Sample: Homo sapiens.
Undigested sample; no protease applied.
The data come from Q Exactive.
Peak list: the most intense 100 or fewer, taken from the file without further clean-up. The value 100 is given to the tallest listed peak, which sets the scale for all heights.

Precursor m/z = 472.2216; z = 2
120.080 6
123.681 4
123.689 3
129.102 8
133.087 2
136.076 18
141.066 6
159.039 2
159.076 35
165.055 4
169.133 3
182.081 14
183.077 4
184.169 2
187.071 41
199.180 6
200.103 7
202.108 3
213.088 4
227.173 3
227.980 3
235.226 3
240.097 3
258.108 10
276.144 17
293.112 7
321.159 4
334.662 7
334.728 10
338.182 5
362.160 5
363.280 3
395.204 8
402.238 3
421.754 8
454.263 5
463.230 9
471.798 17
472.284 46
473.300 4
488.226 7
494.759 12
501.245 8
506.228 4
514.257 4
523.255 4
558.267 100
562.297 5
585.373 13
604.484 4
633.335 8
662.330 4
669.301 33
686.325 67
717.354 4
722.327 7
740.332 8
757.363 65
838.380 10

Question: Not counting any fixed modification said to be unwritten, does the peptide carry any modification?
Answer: No, there is none to report.

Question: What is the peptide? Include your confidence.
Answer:
- DAAQGYRY (confidence 99%)

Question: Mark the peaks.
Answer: 182.081: y1; 338.182: y2; 501.245: y3; 558.267: y4; 686.325: y5; 757.363: y6; 187.071: b2; 258.108: b3; 321.159: y2-NH3; 669.301: y5-NH3; 740.332: y6-NH3; 240.097: b3-H2O; 159.076: a2; 200.103: internal-AQ; 136.076: imm. Y

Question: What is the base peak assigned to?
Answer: m/z 558.267 = y4; the last 4 residues (GYRY), charge 1+.